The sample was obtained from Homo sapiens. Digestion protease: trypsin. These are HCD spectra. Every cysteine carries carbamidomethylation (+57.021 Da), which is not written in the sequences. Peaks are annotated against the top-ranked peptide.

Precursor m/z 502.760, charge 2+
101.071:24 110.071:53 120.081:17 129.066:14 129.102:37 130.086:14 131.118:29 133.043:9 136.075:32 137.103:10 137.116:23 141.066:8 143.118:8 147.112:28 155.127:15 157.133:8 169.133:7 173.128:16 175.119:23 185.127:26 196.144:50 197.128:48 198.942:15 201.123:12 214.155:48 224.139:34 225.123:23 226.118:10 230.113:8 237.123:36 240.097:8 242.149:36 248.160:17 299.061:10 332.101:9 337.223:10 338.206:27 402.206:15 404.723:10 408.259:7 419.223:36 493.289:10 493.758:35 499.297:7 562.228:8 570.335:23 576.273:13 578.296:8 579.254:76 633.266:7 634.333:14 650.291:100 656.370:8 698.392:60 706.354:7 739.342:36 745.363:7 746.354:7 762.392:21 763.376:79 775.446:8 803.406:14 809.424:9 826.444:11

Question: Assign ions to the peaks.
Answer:
101.071: a1
129.102: y1-18
130.086: y1-17
133.043: imm(C(cam))
147.112: y1
157.133: internal LA-28
185.127: internal LA
214.155: a2
224.139: b2-18
225.123: b2-17
242.149: b2
248.160: y2
332.101: internal CGN
337.223: b3-18
338.206: b3-17
408.259: b4-18
419.223: y4
493.758: precursor-18(2+)
562.228: y5-17
579.254: y5
633.266: y6-17
650.291: y6
745.363: y7-18
746.354: y7-17
763.376: y7

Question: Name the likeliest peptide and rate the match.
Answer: QLLACGNTK
Match probability: 0.99
Other contenders: none found